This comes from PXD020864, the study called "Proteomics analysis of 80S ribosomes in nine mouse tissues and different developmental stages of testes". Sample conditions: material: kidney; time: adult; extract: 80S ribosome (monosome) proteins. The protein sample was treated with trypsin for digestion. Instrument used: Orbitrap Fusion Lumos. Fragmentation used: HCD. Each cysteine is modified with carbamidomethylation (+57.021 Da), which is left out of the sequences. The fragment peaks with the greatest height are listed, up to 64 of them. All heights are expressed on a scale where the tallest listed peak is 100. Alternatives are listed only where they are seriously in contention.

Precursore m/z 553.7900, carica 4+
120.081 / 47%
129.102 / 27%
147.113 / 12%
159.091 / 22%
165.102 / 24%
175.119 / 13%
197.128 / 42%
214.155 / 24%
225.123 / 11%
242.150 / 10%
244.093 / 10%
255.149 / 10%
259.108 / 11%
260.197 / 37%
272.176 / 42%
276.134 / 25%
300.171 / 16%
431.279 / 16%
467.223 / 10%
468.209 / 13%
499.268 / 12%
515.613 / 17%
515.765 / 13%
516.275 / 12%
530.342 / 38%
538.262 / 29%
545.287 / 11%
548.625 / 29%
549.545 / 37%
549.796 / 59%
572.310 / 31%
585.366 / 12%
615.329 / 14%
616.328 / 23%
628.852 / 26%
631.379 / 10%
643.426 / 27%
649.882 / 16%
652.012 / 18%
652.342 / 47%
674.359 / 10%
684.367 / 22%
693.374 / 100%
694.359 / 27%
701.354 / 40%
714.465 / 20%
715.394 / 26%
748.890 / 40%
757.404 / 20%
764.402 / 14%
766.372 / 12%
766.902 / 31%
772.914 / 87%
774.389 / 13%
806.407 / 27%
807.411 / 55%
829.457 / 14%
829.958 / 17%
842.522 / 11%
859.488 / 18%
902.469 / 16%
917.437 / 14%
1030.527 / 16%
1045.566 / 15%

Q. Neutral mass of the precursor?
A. 2211.131 Da. Working: subtract the proton mass 1.00728 from the m/z, then multiply by 4.

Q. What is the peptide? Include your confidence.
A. [Gln->pyro-Glu]-QIQDAIDM[Oxidation]EKAQQALVQKR - 0.99

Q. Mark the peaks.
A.
175.119	y1
197.128	a2
225.123	b2
468.209	b4
530.342	y4
585.366	y10++
643.426	y5
649.882	y11++
714.465	y6
842.522	y7
Apparently also in the isolation window: KSADTLWDIQKDLK/3 at m/z 554.30, with y1 147.113, y2 260.197, b6 616.328, y5 631.379, y7 859.488, b8 917.437, b9 1030.527, y8 1045.566